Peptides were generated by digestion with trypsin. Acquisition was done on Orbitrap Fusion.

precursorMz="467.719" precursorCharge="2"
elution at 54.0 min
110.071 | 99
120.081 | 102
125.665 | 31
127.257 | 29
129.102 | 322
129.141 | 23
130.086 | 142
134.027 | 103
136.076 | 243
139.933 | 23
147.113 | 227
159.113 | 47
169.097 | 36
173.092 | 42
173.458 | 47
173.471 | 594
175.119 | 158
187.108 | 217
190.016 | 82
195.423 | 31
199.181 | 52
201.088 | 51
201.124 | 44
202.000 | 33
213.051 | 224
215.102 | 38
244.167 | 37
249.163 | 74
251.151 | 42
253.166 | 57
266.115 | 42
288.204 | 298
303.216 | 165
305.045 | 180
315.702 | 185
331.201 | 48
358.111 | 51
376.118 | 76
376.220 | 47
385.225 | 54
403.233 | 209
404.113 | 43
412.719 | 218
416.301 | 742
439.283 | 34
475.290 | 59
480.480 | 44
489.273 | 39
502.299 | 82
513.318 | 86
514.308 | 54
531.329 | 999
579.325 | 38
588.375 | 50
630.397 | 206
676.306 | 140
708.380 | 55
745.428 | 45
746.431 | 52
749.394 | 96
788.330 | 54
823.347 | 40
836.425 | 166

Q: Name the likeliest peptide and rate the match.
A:
1. [Formyl]-C[Carboxymethyl]DVDIRK (confidence 90%)

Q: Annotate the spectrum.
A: 147.113 [y1], 303.216 [y2], 416.301 [y3], 531.329 [y4], 630.397 [y5], 315.702 [y5++], 745.428 [y6], 190.016 [b1], 305.045 [b2], 404.113 [b3], 788.330 [b6], 129.102 [y1-H2O], 130.086 [y1-NH3], 513.318 [y4-H2O], 376.118 [a3], 187.108 [DV-CO internal], 215.102 [DV internal], 385.225 [DIR internal]

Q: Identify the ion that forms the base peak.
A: The signal at m/z 531.329 corresponds to y4, namely the last 4 residues (DIRK), charge 1+.